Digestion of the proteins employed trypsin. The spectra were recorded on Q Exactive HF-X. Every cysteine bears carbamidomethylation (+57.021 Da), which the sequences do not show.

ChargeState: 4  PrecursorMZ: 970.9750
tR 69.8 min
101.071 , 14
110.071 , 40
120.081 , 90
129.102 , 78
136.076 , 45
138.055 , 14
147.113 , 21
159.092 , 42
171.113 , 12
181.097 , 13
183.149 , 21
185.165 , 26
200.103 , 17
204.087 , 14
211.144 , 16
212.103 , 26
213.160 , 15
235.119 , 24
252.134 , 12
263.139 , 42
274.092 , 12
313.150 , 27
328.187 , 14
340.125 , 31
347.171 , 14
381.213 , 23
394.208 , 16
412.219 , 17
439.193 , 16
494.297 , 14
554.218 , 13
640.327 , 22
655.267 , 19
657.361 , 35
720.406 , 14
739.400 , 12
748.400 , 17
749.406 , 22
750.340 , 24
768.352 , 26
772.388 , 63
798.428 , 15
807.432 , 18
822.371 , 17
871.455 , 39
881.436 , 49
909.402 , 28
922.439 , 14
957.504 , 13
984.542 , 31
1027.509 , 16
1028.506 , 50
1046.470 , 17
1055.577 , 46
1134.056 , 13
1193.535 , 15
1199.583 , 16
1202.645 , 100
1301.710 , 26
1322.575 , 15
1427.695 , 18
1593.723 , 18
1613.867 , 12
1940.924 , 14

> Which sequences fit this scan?
DSHVDTILFPTAWMNVLPHLSAIEFHSAWAMGMR
Confidence: firm

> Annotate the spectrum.
120.081 imm(F); 1028.506 b9; 881.436 b8; 159.092 imm(W); 110.071 imm(H); 340.125 b3; 909.402 y8; 768.352 b7; 750.340 b7-H2O; 640.327 b12-H2O++; 655.267 b6; 1593.723 y14; 1046.470 y9; 822.371 y7; 439.193 b4; 1027.509 y18++; 1199.583 y21++; 1193.535 y10; 1322.575 y11; 922.439 y16++; 554.218 b5; 1134.056 y20++

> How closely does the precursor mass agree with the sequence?
From the calculated m/z, 970.9745, an error of +0.5 ppm follows.